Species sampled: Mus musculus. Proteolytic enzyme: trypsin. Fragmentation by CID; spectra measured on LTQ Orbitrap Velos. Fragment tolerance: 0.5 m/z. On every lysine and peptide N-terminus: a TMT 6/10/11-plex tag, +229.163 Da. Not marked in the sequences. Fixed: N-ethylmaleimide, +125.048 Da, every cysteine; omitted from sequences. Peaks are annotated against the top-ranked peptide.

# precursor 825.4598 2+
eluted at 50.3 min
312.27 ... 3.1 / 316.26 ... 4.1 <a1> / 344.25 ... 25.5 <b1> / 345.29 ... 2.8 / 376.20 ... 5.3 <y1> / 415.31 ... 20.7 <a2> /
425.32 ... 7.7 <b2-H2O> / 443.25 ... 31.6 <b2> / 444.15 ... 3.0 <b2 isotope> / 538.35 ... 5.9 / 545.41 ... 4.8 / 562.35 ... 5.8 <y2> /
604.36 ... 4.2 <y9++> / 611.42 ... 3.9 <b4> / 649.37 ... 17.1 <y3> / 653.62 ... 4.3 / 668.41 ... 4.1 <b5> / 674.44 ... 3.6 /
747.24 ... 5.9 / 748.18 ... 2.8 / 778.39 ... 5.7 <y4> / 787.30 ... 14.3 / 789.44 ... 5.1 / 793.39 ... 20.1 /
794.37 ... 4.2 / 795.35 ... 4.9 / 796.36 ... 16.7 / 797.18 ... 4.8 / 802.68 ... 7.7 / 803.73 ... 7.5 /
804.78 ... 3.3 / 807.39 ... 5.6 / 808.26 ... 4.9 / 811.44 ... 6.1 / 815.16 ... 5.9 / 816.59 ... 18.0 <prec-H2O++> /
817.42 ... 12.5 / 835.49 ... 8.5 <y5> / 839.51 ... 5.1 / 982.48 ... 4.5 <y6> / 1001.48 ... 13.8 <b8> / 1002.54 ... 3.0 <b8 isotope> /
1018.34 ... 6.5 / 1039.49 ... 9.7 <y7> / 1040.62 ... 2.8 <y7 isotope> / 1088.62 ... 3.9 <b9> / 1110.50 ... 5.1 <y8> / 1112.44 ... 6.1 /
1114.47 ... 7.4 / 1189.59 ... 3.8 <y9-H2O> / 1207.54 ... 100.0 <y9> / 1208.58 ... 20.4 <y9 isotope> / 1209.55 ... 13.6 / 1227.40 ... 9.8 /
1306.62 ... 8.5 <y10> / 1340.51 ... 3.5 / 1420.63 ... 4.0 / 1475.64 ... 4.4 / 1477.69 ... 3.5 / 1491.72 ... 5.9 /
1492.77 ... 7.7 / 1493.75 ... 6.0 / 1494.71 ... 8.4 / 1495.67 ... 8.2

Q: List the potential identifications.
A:
* NVPAGFGESWK	99%